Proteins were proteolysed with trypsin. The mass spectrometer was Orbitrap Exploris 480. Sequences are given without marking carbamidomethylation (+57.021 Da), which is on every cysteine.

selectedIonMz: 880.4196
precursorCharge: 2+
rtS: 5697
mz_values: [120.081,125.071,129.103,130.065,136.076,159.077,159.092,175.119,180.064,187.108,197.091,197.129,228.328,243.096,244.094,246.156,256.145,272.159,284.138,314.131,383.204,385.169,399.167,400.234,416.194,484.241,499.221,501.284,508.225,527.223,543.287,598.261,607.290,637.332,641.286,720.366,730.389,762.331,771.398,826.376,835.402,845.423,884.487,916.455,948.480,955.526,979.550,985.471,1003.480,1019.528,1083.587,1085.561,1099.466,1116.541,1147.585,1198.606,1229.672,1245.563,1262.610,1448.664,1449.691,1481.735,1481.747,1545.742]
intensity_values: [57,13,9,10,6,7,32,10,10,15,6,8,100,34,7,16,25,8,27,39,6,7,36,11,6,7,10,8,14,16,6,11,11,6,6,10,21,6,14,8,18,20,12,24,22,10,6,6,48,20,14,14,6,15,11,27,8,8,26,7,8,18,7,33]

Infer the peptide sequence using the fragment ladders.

The uncharged mass of the precursor at m/z 880.4196 (2+) is 1758.825 Da.

The y ladder begins at 19.018 (water plus a proton) and is read from the C-terminus:
y1 175.119: +156.101 = R
y2 246.156: +71.037 = A
y4 508.225: +262.069 = tentatively D + M(+15.99), or M + M, order unknown
y5 607.290: +99.065 = V
y6 720.366: +113.076 = L/I
y7 835.402: +115.036 = D
y8 948.480: +113.078 = L/I
y9 1019.528: +71.048 = A
y10 1147.585: +128.057 = Q
y11 1262.610: +115.025 = D
y13 1545.742: +283.132 = tentatively P + W, order unknown
Last y ion to MH+: 214.09 = tentatively D + V, order unknown

Combined: [214.09][283.132]DQALDLV[262.069]AR. These steps give only the mass of each gap. L is written for L/I.

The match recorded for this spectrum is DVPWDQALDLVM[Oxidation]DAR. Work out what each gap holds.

The gap of 214.09 is DV, calculated 214.095.
The gap of 283.132 is PW, calculated 283.132.
The gap of 262.069 is M[Oxidation]D, calculated 262.062.
Its calculated mass is 1758.825 Da, and the precursor gives 1758.825.

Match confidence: 99%
Annotated peaks:
159.092 → immonium W
175.119 → y1
187.108 → a2
197.091 → b2-H2O
246.156 → y2
399.167 → internal PWD
508.225 → y4
527.223 → internal PWDQ
543.287 → y5-CH4SO
598.261 → internal PWDQA
607.290 → y5
720.366 → y6
771.398 → y7-CH4SO
835.402 → y7
884.487 → y8-CH4SO
948.480 → y8
955.526 → y9-CH4SO
1019.528 → y9
1083.587 → y10-CH4SO
1147.585 → y10
1198.606 → y11-CH4SO
1262.610 → y11
1481.747 → y13-CH4SO
1545.742 → y13